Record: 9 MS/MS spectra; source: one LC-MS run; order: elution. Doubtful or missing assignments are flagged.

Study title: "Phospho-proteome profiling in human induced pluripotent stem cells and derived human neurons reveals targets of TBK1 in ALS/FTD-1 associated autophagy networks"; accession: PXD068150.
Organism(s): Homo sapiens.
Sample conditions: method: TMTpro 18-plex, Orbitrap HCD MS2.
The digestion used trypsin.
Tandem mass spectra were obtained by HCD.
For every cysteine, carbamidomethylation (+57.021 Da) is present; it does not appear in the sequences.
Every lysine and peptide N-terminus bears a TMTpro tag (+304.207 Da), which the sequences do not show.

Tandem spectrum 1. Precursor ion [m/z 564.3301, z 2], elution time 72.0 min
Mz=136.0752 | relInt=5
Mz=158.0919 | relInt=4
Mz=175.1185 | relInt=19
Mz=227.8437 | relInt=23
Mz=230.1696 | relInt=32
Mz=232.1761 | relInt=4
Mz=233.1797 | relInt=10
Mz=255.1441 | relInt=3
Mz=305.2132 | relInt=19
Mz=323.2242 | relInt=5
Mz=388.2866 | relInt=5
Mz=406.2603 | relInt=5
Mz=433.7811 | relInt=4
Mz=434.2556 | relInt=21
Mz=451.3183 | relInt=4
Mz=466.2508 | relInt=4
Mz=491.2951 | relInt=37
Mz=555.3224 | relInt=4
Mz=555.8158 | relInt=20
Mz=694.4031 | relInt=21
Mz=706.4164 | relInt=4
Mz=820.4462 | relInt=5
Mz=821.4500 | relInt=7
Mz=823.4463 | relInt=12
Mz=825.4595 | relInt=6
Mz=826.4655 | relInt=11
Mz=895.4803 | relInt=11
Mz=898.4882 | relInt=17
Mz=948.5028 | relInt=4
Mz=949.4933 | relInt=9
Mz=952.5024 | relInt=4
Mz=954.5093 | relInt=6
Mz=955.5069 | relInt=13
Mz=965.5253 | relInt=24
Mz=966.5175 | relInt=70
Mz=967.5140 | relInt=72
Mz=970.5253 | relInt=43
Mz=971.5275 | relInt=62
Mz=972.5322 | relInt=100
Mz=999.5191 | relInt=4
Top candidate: no peptide assigned

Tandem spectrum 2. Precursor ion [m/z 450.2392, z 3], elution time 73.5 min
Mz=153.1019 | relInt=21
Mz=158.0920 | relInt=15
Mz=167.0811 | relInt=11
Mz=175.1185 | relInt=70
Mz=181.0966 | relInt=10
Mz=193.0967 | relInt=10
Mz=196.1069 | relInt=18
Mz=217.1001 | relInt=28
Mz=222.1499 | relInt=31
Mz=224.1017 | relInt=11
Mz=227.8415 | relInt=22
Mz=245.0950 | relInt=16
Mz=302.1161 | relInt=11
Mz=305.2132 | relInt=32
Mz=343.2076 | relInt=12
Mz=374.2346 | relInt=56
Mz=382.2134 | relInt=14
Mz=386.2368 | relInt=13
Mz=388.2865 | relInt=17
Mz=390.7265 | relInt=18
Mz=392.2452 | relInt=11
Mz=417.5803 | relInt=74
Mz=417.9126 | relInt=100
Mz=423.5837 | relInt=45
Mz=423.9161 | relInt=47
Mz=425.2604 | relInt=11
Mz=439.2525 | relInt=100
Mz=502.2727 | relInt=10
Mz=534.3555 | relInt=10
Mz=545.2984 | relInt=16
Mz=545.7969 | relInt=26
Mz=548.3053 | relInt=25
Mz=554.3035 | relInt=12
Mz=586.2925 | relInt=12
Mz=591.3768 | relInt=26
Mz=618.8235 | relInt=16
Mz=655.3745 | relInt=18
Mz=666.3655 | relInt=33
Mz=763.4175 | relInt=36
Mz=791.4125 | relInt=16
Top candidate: S(+79.97)PPPRAPSR, 60%
Ions assigned:
Mz=153.1019 | relInt=21 | annotation=unknown
Mz=158.0920 | relInt=15 | annotation=y1-NH3
Mz=167.0811 | relInt=11 | annotation=unknown
Mz=175.1185 | relInt=70 | annotation=y1
Mz=181.0966 | relInt=10 | annotation=unknown
Mz=193.0967 | relInt=10 | annotation=unknown
Mz=196.1069 | relInt=18 | annotation=unknown
Mz=217.1001 | relInt=28 | annotation=unknown
Mz=222.1499 | relInt=31 | annotation=unknown
Mz=224.1017 | relInt=11 | annotation=unknown
Mz=227.8415 | relInt=22 | annotation=unknown
Mz=245.0950 | relInt=16 | annotation=unknown
Mz=302.1161 | relInt=11 | annotation=unknown
Mz=305.2132 | relInt=32 | annotation=tag ion
Mz=343.2076 | relInt=12 | annotation=unknown
Mz=374.2346 | relInt=56 | annotation=unknown
Mz=382.2134 | relInt=14 | annotation=y7-NH3++
Mz=386.2368 | relInt=13 | annotation=unknown
Mz=388.2865 | relInt=17 | annotation=unknown
Mz=390.7265 | relInt=18 | annotation=y7++
Mz=392.2452 | relInt=11 | annotation=unknown
Mz=417.5803 | relInt=74 | annotation=parent-H3PO4+++
Mz=417.9126 | relInt=100 | annotation=parent-H3PO4+++ isotope
Mz=423.5837 | relInt=45 | annotation=unknown
Mz=423.9161 | relInt=47 | annotation=unknown
Mz=425.2604 | relInt=11 | annotation=unknown
Mz=439.2525 | relInt=100 | annotation=y8++
Mz=502.2727 | relInt=10 | annotation=unknown
Mz=534.3555 | relInt=10 | annotation=unknown
Mz=545.2984 | relInt=16 | annotation=unknown
Mz=545.7969 | relInt=26 | annotation=unknown
Mz=548.3053 | relInt=25 | annotation=unknown
Mz=554.3035 | relInt=12 | annotation=unknown
Mz=586.2925 | relInt=12 | annotation=unknown
Mz=591.3768 | relInt=26 | annotation=unknown
Mz=618.8235 | relInt=16 | annotation=unknown
Mz=655.3745 | relInt=18 | annotation=unknown
Mz=666.3655 | relInt=33 | annotation=y6-NH3
Mz=763.4175 | relInt=36 | annotation=y7-NH3
Mz=791.4125 | relInt=16 | annotation=unknown

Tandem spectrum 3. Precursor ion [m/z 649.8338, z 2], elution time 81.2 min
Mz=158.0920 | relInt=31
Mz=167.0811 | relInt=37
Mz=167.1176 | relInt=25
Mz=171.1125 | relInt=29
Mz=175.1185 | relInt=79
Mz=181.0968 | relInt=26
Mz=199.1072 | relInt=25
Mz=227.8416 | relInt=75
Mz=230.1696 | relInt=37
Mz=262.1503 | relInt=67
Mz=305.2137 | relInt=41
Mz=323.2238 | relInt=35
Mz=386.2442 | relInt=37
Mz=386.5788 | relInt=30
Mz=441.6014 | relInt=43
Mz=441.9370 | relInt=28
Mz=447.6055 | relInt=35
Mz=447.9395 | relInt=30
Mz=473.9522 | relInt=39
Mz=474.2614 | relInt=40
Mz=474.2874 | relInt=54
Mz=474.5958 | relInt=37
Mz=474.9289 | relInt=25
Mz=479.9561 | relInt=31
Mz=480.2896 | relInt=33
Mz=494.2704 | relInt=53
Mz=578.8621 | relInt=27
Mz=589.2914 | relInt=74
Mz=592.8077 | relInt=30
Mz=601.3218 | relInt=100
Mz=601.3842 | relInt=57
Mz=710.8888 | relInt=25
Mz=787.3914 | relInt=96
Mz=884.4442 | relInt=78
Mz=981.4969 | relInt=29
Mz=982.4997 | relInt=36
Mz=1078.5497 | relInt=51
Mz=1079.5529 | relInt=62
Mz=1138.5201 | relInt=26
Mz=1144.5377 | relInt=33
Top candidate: unassigned

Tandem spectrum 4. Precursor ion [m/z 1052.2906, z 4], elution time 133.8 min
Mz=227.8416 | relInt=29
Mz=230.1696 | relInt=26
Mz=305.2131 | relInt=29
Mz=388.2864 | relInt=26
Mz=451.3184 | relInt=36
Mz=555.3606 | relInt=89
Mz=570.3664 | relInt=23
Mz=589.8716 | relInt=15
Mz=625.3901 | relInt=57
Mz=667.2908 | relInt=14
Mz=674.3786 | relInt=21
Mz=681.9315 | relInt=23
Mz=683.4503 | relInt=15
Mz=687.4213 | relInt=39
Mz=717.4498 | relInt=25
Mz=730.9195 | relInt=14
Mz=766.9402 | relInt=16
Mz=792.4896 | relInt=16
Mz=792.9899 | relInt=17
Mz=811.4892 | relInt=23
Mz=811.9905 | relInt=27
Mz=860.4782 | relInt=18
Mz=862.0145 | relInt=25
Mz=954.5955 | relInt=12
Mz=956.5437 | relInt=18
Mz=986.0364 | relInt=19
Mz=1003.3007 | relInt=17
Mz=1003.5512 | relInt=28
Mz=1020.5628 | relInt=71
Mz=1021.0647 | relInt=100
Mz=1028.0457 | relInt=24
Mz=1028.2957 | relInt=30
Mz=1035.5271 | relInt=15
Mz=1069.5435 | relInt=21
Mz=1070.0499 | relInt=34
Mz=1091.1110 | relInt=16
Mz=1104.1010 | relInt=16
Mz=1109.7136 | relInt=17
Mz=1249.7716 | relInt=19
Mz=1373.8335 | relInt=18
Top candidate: none found

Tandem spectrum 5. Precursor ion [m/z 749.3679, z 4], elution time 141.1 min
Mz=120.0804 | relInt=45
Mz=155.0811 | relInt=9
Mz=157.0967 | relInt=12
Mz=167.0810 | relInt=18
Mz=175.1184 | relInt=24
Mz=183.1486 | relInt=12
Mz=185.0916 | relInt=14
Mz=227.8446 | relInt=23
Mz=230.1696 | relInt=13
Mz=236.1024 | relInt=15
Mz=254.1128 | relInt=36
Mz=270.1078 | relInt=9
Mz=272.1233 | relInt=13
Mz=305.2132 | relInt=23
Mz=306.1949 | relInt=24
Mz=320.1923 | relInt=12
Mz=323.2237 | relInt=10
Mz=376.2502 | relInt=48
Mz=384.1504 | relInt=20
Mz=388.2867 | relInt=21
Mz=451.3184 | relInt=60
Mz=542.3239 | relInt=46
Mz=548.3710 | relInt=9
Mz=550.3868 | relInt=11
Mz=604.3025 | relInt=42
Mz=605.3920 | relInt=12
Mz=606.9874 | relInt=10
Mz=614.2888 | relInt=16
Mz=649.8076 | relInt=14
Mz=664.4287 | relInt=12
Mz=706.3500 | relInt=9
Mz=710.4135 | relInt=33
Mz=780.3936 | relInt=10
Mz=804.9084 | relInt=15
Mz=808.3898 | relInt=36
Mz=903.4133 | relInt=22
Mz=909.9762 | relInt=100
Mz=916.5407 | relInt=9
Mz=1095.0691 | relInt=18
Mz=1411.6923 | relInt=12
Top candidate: unassigned

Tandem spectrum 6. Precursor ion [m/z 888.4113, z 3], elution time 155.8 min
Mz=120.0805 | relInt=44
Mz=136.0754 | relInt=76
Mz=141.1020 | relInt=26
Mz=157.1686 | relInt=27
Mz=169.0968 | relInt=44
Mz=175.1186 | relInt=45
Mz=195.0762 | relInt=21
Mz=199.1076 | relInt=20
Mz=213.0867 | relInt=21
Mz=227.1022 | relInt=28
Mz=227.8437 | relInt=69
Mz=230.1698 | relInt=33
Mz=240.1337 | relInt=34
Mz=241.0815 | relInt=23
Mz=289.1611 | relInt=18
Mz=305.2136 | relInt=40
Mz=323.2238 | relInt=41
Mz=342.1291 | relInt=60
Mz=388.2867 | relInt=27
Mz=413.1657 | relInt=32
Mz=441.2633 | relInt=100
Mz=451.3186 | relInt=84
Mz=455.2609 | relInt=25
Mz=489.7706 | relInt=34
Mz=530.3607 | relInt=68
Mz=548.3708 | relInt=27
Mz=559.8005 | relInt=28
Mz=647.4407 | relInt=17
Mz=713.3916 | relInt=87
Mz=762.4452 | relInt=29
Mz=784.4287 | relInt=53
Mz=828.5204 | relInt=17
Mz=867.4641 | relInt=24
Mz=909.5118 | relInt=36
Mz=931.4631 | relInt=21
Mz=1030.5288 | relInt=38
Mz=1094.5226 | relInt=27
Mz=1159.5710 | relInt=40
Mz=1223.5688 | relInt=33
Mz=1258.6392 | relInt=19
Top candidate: RAYSFCGT(+79.97)IEYM(+15.99)APEVVNR, 35%; else RAYS(+79.97)FCGTIEYM(+15.99)APEVVNR, 30%; else RAY(+79.97)SFCGTIEYM(+15.99)APEVVNR, 20%
The doubt is over which residue is modified.
Ions assigned (best match):
Mz=120.0805 | relInt=44 | annotation=imm F
Mz=136.0754 | relInt=76 | annotation=imm Y
Mz=141.1020 | relInt=26 | annotation=unknown
Mz=157.1686 | relInt=27 | annotation=unknown
Mz=169.0968 | relInt=44 | annotation=unknown
Mz=175.1186 | relInt=45 | annotation=y1
Mz=195.0762 | relInt=21 | annotation=unknown
Mz=199.1076 | relInt=20 | annotation=unknown
Mz=213.0867 | relInt=21 | annotation=unknown
Mz=227.1022 | relInt=28 | annotation=unknown
Mz=227.8437 | relInt=69 | annotation=unknown
Mz=230.1698 | relInt=33 | annotation=unknown
Mz=240.1337 | relInt=34 | annotation=unknown
Mz=241.0815 | relInt=23 | annotation=unknown
Mz=289.1611 | relInt=18 | annotation=y2
Mz=305.2136 | relInt=40 | annotation=tag ion
Mz=323.2238 | relInt=41 | annotation=unknown
Mz=342.1291 | relInt=60 | annotation=unknown
Mz=388.2867 | relInt=27 | annotation=unknown
Mz=413.1657 | relInt=32 | annotation=unknown
Mz=441.2633 | relInt=100 | annotation=unknown
Mz=451.3186 | relInt=84 | annotation=unknown
Mz=455.2609 | relInt=25 | annotation=unknown
Mz=489.7706 | relInt=34 | annotation=unknown
Mz=530.3607 | relInt=68 | annotation=unknown
Mz=548.3708 | relInt=27 | annotation=unknown
Mz=559.8005 | relInt=28 | annotation=unknown
Mz=647.4407 | relInt=17 | annotation=unknown
Mz=713.3916 | relInt=87 | annotation=y6
Mz=762.4452 | relInt=29 | annotation=unknown
Mz=784.4287 | relInt=53 | annotation=y7
Mz=828.5204 | relInt=17 | annotation=unknown
Mz=867.4641 | relInt=24 | annotation=y8-CH4SO
Mz=909.5118 | relInt=36 | annotation=unknown
Mz=931.4631 | relInt=21 | annotation=y8
Mz=1030.5288 | relInt=38 | annotation=y9-CH4SO
Mz=1094.5226 | relInt=27 | annotation=y9
Mz=1159.5710 | relInt=40 | annotation=y10-CH4SO
Mz=1223.5688 | relInt=33 | annotation=y10
Mz=1258.6392 | relInt=19 | annotation=unknown

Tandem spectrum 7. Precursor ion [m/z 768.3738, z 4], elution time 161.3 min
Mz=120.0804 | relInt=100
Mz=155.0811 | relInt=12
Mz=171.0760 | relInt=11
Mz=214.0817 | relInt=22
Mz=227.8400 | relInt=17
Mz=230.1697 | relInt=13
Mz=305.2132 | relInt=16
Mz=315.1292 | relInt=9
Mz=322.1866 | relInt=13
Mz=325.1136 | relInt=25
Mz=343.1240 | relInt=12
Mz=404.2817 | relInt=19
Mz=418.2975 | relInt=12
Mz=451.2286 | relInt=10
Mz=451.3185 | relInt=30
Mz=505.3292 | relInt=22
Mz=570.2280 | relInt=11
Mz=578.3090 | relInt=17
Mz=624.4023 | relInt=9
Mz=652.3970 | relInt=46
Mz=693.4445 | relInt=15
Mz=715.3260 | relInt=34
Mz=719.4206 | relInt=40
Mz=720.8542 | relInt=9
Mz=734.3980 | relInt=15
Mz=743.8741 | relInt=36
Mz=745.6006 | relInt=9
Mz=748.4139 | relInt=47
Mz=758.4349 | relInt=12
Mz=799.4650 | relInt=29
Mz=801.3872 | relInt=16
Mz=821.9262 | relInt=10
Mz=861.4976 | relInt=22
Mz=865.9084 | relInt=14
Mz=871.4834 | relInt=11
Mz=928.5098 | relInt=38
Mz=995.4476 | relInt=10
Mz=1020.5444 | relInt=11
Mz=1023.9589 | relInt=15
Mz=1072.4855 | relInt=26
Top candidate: VTFFEPGSGDENGTSNKEDEFR, 90%
Ions assigned:
Mz=120.0804 | relInt=100 | annotation=imm F
Mz=155.0811 | relInt=12 | annotation=unknown
Mz=171.0760 | relInt=11 | annotation=unknown
Mz=214.0817 | relInt=22 | annotation=unknown
Mz=227.8400 | relInt=17 | annotation=unknown
Mz=230.1697 | relInt=13 | annotation=unknown
Mz=305.2132 | relInt=16 | annotation=tag ion
Mz=315.1292 | relInt=9 | annotation=unknown
Mz=322.1866 | relInt=13 | annotation=y2
Mz=325.1136 | relInt=25 | annotation=unknown
Mz=343.1240 | relInt=12 | annotation=unknown
Mz=404.2817 | relInt=19 | annotation=b1
Mz=418.2975 | relInt=12 | annotation=unknown
Mz=451.2286 | relInt=10 | annotation=y3
Mz=451.3185 | relInt=30 | annotation=unknown
Mz=505.3292 | relInt=22 | annotation=b2
Mz=570.2280 | relInt=11 | annotation=unknown
Mz=578.3090 | relInt=17 | annotation=unknown
Mz=624.4023 | relInt=9 | annotation=a3
Mz=652.3970 | relInt=46 | annotation=b3
Mz=693.4445 | relInt=15 | annotation=unknown
Mz=715.3260 | relInt=34 | annotation=unknown
Mz=719.4206 | relInt=40 | annotation=unknown
Mz=720.8542 | relInt=9 | annotation=unknown
Mz=734.3980 | relInt=15 | annotation=unknown
Mz=743.8741 | relInt=36 | annotation=y10++
Mz=745.6006 | relInt=9 | annotation=unknown
Mz=748.4139 | relInt=47 | annotation=unknown
Mz=758.4349 | relInt=12 | annotation=unknown
Mz=799.4650 | relInt=29 | annotation=b4
Mz=801.3872 | relInt=16 | annotation=unknown
Mz=821.9262 | relInt=10 | annotation=unknown
Mz=861.4976 | relInt=22 | annotation=unknown
Mz=865.9084 | relInt=14 | annotation=unknown
Mz=871.4834 | relInt=11 | annotation=unknown
Mz=928.5098 | relInt=38 | annotation=b5
Mz=995.4476 | relInt=10 | annotation=unknown
Mz=1020.5444 | relInt=11 | annotation=unknown
Mz=1023.9589 | relInt=15 | annotation=unknown
Mz=1072.4855 | relInt=26 | annotation=unknown

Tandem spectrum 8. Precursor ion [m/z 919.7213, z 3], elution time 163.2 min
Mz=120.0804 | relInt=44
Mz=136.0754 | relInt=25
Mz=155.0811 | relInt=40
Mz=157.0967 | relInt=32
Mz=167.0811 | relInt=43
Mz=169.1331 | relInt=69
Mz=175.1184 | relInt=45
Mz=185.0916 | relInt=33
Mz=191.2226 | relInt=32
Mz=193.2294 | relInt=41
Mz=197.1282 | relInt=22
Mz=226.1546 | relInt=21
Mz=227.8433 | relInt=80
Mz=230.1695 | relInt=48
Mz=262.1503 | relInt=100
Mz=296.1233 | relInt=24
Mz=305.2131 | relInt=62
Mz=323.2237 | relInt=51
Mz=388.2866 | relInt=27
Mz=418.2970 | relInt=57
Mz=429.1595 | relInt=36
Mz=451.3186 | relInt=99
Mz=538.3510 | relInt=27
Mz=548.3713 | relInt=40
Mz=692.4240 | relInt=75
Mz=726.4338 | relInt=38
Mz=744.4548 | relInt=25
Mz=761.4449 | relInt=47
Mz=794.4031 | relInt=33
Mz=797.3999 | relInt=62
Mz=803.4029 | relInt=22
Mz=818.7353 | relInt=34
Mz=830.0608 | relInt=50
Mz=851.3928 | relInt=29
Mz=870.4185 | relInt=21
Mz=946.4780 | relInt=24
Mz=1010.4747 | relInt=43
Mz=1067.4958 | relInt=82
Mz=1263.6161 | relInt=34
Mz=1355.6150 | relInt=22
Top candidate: unassigned

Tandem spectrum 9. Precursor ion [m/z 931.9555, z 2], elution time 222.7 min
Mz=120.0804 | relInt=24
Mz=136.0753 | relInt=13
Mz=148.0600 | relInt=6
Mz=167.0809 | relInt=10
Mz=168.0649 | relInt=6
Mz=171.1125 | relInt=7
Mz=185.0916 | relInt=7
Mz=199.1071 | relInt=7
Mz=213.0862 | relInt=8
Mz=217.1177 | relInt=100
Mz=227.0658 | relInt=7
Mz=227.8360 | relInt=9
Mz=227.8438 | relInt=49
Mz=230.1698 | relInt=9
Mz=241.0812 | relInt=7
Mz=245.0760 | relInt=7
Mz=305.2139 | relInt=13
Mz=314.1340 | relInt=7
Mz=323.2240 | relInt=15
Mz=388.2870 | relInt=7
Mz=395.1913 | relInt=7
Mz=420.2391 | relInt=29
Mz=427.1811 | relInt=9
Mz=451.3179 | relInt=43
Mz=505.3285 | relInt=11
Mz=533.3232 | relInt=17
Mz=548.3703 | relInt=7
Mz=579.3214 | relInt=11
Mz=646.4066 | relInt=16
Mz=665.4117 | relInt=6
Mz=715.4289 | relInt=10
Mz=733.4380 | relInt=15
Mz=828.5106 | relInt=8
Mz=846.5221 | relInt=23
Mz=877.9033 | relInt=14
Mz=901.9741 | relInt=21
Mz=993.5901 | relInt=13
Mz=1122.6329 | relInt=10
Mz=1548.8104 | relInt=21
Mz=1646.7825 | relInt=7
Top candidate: unidentified